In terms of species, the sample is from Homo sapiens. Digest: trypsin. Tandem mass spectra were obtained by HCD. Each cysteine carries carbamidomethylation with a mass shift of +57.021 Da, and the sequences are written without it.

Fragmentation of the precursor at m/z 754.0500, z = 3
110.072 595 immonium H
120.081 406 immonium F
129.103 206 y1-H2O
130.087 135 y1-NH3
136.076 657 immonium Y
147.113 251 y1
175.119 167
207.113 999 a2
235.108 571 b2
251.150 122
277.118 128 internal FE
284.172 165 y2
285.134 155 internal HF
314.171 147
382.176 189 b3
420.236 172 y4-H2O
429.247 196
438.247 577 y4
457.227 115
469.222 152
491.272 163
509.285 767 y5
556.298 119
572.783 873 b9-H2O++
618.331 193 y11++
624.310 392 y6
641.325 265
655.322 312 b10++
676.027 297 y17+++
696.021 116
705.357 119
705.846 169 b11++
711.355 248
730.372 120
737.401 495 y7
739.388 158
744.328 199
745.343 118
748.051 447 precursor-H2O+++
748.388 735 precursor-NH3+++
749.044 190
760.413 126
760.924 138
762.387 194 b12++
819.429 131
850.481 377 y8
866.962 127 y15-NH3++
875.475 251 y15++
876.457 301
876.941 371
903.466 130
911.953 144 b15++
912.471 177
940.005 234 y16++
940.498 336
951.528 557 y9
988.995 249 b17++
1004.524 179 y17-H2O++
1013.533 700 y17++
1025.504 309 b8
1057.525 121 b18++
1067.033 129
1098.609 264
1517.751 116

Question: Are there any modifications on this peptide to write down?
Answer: Nope.

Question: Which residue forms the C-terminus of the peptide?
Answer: Residue: lysine (K).

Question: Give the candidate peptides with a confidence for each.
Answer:
- AYFETERKHFTILDAPGHK 0.90